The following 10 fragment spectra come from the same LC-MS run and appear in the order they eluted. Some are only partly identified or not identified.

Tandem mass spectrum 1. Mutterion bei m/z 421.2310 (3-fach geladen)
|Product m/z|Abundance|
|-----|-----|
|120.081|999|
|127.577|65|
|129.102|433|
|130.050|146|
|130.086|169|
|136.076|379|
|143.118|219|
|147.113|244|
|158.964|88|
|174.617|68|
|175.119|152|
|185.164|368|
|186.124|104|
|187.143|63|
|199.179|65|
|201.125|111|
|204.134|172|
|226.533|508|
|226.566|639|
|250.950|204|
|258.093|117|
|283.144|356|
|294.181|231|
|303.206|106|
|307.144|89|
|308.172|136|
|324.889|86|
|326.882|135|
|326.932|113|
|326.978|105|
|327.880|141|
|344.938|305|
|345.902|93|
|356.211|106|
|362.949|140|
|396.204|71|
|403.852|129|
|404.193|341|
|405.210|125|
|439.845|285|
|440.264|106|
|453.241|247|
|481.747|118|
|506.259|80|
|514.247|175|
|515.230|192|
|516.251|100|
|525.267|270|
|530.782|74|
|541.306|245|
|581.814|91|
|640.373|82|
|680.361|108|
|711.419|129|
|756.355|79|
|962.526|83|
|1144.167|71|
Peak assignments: Imm-F (120.081) | y(1)-H2O (129.102) | y(1)-NH3 (130.086) | y(1) (147.113) | a(2) (185.164) | y(2) (294.181) | y(6)-NH3^2 (396.204) | y(3)-H2O (405.210) | y(7)^2 (453.241) | y(8)^2 (481.747) | y(9)^2 (525.267) | y(10)^2 (581.814) | y(5) (680.361)
ID: VISGPQKEEFK
Certainty: high
Also possible: n/a
Share of listed intensity explained: 33%
Protein: 6-phosphogluconate dehydrogenase, decarboxylating (FOMPIDRAFT_1021897, S8G1G7)
Neutral mass: 1260.671 Da

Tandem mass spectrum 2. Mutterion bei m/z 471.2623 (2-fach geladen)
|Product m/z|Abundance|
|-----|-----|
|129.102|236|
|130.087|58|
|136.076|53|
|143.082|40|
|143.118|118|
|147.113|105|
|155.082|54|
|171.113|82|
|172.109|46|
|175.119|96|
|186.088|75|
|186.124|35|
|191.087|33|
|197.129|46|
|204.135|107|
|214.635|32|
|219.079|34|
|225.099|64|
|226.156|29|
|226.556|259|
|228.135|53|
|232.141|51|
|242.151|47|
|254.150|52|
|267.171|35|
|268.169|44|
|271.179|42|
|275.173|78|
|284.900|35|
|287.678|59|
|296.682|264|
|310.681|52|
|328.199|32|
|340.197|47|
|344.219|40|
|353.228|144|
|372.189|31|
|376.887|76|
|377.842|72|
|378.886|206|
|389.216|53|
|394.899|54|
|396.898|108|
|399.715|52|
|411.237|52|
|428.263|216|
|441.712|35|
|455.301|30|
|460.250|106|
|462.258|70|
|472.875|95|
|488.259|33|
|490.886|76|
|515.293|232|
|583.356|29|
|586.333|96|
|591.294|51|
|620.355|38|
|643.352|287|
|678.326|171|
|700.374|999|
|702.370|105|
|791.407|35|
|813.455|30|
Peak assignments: y(1) (175.119) | GGA internal (186.088) | GLG internal (228.135) | y(2) (232.141) | b(3) (242.151) | PVG internal (254.150) | y(4)-NH3 (411.237) | y(4) (428.263) | parent-H2O^2 (462.258) | y(5) (515.293) | y(6) (586.333) | y(7) (643.352) | y(8) (700.374) | y(9) (813.455)
ID: AGLGGASPVGR
Certainty: high
Also possible: n/a
Share of listed intensity explained: 39%
Protein: Actin-related protein 2/3 complex subunit (FOMPIDRAFT_126100, S8EIM7)
Neutral mass: 940.510 Da
Further peaks fit a co-eluting peptide: HSKPGLLSMANAGK (3+, m/z 470.92): y(1) (147.113) | y(2) (204.135) | b(2) (225.099) | y(3) (275.173) | y(4) (389.216) | y(5) (460.250) | y(6) (591.294) | b(6) (620.355) | y(7) (678.326) | y(8) (791.407)

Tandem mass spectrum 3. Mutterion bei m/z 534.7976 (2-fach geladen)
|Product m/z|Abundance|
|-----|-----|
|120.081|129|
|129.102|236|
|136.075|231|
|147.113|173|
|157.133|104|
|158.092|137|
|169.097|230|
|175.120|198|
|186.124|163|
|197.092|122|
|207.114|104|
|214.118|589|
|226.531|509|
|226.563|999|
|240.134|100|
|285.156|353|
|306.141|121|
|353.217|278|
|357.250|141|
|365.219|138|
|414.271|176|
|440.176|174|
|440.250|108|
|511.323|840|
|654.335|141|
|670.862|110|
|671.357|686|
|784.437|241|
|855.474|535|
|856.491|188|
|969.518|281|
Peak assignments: y(1)-H2O (129.102) | y(1) (147.113) | a(2) (186.124) | b(2)-NH3 (197.092) | b(2) (214.118) | b(3) (285.156) | y(3) (357.250) | PGPL internal (365.219) | y(4) (414.271) | y(5) (511.323) | y(6) (671.357) | y(7) (784.437) | y(8) (855.474) | y(9) (969.518)
ID: VNAIC(cam)PGPLK
Certainty: high
Also possible: n/a
Share of listed intensity explained: 55%
Neutral mass: 1067.581 Da

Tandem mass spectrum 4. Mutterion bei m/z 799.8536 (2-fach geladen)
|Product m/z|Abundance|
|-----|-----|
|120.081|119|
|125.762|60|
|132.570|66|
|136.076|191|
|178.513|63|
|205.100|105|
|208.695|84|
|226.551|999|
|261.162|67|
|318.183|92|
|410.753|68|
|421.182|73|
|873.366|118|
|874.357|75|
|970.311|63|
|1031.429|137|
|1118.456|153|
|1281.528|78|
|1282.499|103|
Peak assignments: Imm-F (120.081) | Imm-Y (136.076) | b(2) (205.100) | b(3) (318.183) | y(4) (421.182) | y(8) (873.366) | y(10) (1031.429) | y(11) (1118.456) | y(12) (1281.528)
ID: FGIYSSAGMYTC(cam)GGK
Certainty: fairly high
Also possible: n/a
Share of listed intensity explained: 39%
Protein: Alpha-galactosidase (FOMPIDRAFT_97082, S8FSG9)
Neutral mass: 1597.693 Da

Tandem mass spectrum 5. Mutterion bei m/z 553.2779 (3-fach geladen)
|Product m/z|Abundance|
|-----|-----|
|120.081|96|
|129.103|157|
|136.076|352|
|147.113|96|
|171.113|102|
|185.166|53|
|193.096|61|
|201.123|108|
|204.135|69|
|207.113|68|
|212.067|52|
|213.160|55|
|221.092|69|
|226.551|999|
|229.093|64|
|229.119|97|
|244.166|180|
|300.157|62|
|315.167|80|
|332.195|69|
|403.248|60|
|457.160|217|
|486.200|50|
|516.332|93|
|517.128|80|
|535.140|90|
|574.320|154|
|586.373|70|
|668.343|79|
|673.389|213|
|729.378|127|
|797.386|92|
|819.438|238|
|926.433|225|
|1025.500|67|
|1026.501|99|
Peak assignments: y(1)-H2O (129.103) | Imm-Y (136.076) | y(1) (147.113) | b(2) (171.113) | y(2)-NH3 (201.123) | ADL internal (300.157) | y(7) (668.343) | y(8) (797.386) | y(9) (926.433) | y(10) (1025.500)
ID: LGYADLVEEANHAGAK
Certainty: fairly high
Also possible: n/a
Share of listed intensity explained: 28%
Neutral mass: 1656.812 Da

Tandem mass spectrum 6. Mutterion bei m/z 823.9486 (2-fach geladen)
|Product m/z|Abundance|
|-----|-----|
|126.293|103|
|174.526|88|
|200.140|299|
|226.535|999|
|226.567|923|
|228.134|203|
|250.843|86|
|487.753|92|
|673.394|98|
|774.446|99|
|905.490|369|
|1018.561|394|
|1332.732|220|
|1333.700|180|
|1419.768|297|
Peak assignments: a(2) (200.140) | b(2) (228.134) | y(7) (673.394) | y(8) (774.446) | y(9) (905.490) | y(10) (1018.561) | y(14) (1332.732) | y(15) (1419.768)
ID: NLSGGSIIMTASVAGLR
Certainty: fairly high
Also possible: n/a
Share of listed intensity explained: 44%
Protein: NAD-binding protein (FOMPIDRAFT_95628, S8FH93)
Neutral mass: 1645.883 Da

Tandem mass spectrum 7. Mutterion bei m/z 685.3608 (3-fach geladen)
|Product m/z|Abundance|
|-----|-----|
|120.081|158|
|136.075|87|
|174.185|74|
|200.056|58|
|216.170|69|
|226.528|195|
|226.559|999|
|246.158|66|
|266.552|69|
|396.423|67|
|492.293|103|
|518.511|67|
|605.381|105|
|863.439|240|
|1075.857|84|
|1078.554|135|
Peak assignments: Imm-F (120.081) | y(2) (246.158) | b(5) (492.293) | b(6) (605.381) | y(7) (863.439) | b(10) (1078.554)
ID: HIGALLQETDIFQNVEAR
Certainty: fairly high
Also possible: n/a
Share of listed intensity explained: 31%
Protein: Bacterial surface antigen (D15) domain-containing protein (FOMPIDRAFT_1025378, S8DZA4)
Neutral mass: 2053.061 Da

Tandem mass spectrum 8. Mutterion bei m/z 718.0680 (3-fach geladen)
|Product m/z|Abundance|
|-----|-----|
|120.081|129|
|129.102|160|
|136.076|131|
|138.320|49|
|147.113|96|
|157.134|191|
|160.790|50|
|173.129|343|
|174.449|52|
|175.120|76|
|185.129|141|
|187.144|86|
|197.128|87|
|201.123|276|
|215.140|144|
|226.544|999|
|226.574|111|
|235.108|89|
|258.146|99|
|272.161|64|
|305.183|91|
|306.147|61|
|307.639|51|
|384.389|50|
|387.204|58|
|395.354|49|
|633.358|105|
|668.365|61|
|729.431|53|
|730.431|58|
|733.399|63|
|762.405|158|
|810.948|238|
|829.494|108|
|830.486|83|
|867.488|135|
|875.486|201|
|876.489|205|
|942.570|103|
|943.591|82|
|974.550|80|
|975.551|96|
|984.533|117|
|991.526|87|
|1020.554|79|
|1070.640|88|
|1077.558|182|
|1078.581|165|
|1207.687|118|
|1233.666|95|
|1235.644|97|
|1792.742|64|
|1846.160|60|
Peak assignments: Imm-F (120.081) | a(2) (157.134) | y(1) (175.120) | b(2) (185.129) | b(3) (272.161) | ASF internal (306.147) | y(16)^2 (810.948) | y(8) (829.494) | y(17)^2 (867.488) | y(9) (942.570) | y(19)-H2O^2 (975.551) | y(19)^2 (984.533) | y(10) (1070.640) | y(11) (1207.687)
ID: IASFLGVEGAHQLGNSLAVLR
Certainty: low
Also possible: IASFIGVEGAHQLGNSLAVLR (very low)
Neutral mass: 2151.182 Da

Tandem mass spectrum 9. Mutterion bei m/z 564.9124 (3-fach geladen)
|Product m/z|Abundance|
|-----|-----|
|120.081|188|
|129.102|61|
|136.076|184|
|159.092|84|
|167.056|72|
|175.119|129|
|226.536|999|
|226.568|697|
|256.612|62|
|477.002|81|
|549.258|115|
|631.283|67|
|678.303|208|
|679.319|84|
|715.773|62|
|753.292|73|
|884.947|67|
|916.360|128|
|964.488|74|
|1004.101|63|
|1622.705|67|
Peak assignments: Imm-Y (136.076) | Imm-W (159.092) | y(1) (175.119) | y(4) (549.258) | y(5) (678.303) | b(7) (753.292) | b(8) (916.360)
ID: DWGHAADYVEGMWR
Certainty: fairly high
Also possible: n/a
Share of listed intensity explained: 26%
Neutral mass: 1691.715 Da

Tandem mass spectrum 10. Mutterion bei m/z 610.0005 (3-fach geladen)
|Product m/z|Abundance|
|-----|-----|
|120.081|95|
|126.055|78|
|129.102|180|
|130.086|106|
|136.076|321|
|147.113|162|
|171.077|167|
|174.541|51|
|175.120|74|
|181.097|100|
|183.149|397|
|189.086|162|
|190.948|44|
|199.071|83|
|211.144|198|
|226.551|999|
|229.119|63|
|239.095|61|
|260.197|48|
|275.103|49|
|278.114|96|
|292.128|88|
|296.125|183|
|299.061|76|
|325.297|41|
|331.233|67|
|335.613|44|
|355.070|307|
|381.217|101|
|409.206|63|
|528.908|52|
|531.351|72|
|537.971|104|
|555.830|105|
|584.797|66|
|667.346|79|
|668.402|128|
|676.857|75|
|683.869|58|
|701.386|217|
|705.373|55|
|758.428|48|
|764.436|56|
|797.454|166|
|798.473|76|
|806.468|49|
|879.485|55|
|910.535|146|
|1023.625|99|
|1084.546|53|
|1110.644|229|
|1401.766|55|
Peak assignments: y(1)-H2O (129.102) | y(1)-NH3 (130.086) | Imm-Y (136.076) | y(1) (147.113) | a(2) (189.086) | b(2)-H2O (199.071) | y(2) (260.197) | b(3)-H2O (296.125) | y(3) (331.233) | b(4)-H2O (409.206) | y(5) (531.351) | y(10)^2 (555.830) | y(6) (668.402) | y(12)^2 (701.386) | y(7) (797.454) | y(14)^2 (806.468) | y(8) (910.535) | y(9) (1023.625) | y(10) (1110.644) | y(12) (1401.766)
ID: ESPLYQSLIEHSLALK
Certainty: high
Also possible: n/a
Share of listed intensity explained: 40%
Protein: Glucosidase 2 subunit beta (FOMPIDRAFT_1142619, S8EF42)
Neutral mass: 1826.980 Da

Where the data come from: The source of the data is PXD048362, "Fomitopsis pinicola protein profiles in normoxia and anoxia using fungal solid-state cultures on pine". Source organism: Fomitopsis pinicola. Proteolysis: trypsin. The measurements were made on Orbitrap Exploris 480.